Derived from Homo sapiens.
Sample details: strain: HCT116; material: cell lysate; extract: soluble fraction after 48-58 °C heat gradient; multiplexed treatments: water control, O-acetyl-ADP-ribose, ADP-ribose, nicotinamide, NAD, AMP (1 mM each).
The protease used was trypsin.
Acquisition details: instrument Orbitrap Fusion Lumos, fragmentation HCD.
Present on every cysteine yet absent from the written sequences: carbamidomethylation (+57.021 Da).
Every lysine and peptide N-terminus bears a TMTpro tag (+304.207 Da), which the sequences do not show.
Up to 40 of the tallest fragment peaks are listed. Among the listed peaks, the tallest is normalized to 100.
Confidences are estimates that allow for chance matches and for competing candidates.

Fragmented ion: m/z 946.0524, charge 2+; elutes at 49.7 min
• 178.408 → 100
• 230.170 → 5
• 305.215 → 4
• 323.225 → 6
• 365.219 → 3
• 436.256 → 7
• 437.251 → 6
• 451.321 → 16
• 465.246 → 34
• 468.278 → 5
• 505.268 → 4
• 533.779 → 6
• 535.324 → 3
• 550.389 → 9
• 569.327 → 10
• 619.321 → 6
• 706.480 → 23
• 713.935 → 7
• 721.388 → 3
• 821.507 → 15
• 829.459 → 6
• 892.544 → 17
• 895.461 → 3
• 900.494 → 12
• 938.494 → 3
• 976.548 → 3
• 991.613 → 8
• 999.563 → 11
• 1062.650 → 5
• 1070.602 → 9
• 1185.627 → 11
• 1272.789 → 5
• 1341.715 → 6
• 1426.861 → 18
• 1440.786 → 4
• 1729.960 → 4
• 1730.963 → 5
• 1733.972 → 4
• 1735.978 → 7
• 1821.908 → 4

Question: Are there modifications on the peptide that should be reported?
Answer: Yes - deamidation on N9.

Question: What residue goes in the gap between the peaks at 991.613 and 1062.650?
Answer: With a residue mass of 71.037, alanine (A) matches the gap of 71.037.

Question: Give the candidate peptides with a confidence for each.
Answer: CPGPLAVAN(+0.98)GVVK, confident, 99%

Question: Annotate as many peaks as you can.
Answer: 305.215 [whole tag], 365.219 [internal PGPL], 436.256 [internal PGPLA], 437.251 [a_1], 451.321 [y_1], 465.246 [b_1], 535.324 [internal PGPLAV], 550.389 [y_2], 619.321 [b_3], 706.480 [y_4], 713.935 [y_12^2+], 821.507 [y_5], 829.459 [b_5], 892.544 [y_6], 900.494 [b_6], 991.613 [y_7], 999.563 [b_7], 1062.650 [y_8], 1070.602 [b_8], 1185.627 [b_9], 1272.789 [y_10], 1341.715 [b_11], 1426.861 [y_12], 1440.786 [b_12]